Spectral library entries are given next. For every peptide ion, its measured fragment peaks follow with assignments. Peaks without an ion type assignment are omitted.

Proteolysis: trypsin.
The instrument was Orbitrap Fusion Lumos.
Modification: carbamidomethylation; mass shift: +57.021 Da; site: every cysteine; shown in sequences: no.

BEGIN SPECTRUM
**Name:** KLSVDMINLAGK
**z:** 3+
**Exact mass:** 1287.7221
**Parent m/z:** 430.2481
mz,Int.,Ion
187.108,999,y2-NH3
129.102,790,y1-H2O
502.300,703,y5
543.314,698,b5
275.172,632,y3
674.355,490,b6
204.134,489,y2
388.255,291,y4
485.273,239,y5-NH3
615.377,185,y6
646.359,183,a6
598.358,178,y6-NH3
END SPECTRUM
Confidence in the match: almost certain, 99%

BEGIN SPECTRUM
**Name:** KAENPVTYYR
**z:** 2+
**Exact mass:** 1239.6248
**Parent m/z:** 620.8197
mz,Int.,Ion
798.408,999,y6
1112.533,702,y9
1041.492,624,y8
912.453,370,y7
175.119,308,y1
602.293,170,y4
329.182,119,b3
136.075,88,immonium Y
701.361,85,y5
426.198,82,b4-NH3
612.301,78,p-NH3^2+
425.213,76,b4-H2O
END SPECTRUM
Confidence in the match: almost certain, 99%

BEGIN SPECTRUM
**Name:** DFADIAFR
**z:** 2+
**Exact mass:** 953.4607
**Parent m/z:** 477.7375
mz,Int.,Ion
235.107,999,a2
692.370,784,y6
120.080,524,immonium F
621.334,477,y5
506.307,444,y4
263.102,225,b2
393.224,188,y3
175.119,136,y1
219.113,86,internal-FA
305.161,83,y2-NH3
191.118,65,internal-FA-CO
376.194,62,y3-NH3
END SPECTRUM
Confidence in the match: almost certain, 99%